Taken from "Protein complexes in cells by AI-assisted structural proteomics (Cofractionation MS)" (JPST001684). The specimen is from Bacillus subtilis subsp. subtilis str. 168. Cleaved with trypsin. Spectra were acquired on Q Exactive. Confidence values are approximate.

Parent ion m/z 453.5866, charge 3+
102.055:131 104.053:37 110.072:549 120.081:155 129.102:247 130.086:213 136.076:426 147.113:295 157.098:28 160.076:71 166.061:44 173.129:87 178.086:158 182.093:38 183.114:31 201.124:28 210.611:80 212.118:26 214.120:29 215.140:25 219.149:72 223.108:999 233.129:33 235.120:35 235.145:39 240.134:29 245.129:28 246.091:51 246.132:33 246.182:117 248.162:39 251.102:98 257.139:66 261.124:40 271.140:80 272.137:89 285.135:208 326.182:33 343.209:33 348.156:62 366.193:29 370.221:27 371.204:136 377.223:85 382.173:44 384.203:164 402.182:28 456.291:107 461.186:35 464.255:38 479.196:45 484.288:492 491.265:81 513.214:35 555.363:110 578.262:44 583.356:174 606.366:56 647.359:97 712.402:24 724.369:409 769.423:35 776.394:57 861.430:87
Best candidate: DRVLVEGVNMVK
Posterior probability: 0.99
Modifications: none; Elemental formula: C58H103N17O18S; Theoretical neutral mass: 1357.7388 Da; Precursor error: -0.6 ppm; Intensity explained: 37%; Cleavages seen: 10 of 11; Protein match: Large ribosomal subunit protein uL24 (rplX, P0CI78); Position in protein: 31-42; Order not shown by the fragments: D1-R2
Peak assignments: 102.06 [imm E]; 104.05 [imm M]; 129.10 [y1-H2O]; 130.09 [y1-NH3]; 147.11 [y1]; 246.13 [y4^2+]; 246.18 [y2]; 271.14 [int GVN]; 272.14 [b2]; 343.21 [a3]; 371.20 [b3]; 377.22 [y3]; 402.18 [int GVNM]; 456.29 [a4]; 484.29 [b4]; 491.27 [y4]; 555.36 [a5]; 583.36 [b5]; 647.36 [y6]; 712.40 [b6]; 769.42 [b7]; 776.39 [y7]